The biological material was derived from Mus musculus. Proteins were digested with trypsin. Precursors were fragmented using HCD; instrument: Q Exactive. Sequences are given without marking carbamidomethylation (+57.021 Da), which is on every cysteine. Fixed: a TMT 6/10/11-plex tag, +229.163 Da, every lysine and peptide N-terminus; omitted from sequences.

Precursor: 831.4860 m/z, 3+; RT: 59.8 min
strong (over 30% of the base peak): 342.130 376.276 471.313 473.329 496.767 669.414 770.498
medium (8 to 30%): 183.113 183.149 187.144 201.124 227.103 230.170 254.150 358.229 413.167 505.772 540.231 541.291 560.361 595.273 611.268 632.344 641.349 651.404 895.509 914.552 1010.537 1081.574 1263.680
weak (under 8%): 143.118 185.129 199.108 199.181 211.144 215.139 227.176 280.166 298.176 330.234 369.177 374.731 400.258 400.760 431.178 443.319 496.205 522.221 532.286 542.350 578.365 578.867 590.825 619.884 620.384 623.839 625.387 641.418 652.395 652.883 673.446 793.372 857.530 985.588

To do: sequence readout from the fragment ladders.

Since the precursor at m/z 831.4860 has charge 3+, its neutral mass is 2491.436 Da.

y ions in order from the C-terminus, measured from water plus a proton (19.018):
y1 376.276: +357.258 = K(+229.16)
y2 473.329: +97.053 = P
y3 560.361: +87.032 = S
y4 673.446: +113.085 = L/I
y5 770.498: +97.052 = P
y6 857.530: +87.032 = S
y7 914.552: +57.022 = G
y8 985.588: +71.036 = A
From the final y ion to the full peptide (MH+): 1506.86 = a stretch that the mass alone does not identify

Stepping through the b ions from the N-terminus, beginning from a proton (1.007):
b1 358.229: +357.222 = Q with the terminal +229.16
b2 471.313: +113.084 = L/I
b4 669.414: +198.101 = possibly P + T (order not shown)
b6 895.509: +226.095 = possibly E + P (order not shown)
b7 1010.537: +115.028 = D
b8 1081.574: +71.037 = A

Between the cleavages of b 1081.574 and y 985.588, by the precursor mass: 426.29 = a stretch that the mass alone does not identify

From these steps alone: QL(198.101 Da)(226.095 Da)DA(426.29 Da)AGSPLSPK. Mass does not tell L from I, so L stands for either.

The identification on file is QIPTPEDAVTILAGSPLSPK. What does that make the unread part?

PT weighs 198.100, for the gap of 198.101.
PE weighs 226.095, for the gap of 226.095.
VTIL weighs 426.284, for the gap of 426.29.
Total: 2491.430 Da calculated, 2491.436 Da from the precursor.

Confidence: almost certain
Peaks accounted for: y2 = 473.33, b4 = 669.41, b2 = 471.31, internal PED = 342.13, y5 = 770.50, y1 = 376.28, y3 = 560.36, tag ion = 230.17, b1 = 358.23, internal PEDA = 413.17, b7 = 1010.54, b8 = 1081.57, y7 = 914.55, internal PTPED = 540.23, b6 = 895.51, b10-H2O = 1263.68, internal IP-CO = 183.15, internal PE = 227.10, b4-H2O = 651.40, internal TI-CO = 187.14, internal PTPEDA = 611.27, internal VT-H2O = 183.11, internal VT = 201.12, internal SPL = 298.18, internal TI = 215.14, a2 = 443.32, internal IP = 211.14, y4 = 673.45, internal SPL-H2O = 280.17, internal IL-CO = 199.18, y3-H2O = 542.35, internal PT = 199.11, y6 = 857.53, a1 = 330.23, internal LA = 185.13, a4 = 641.42, internal IL = 227.18, y8 = 985.59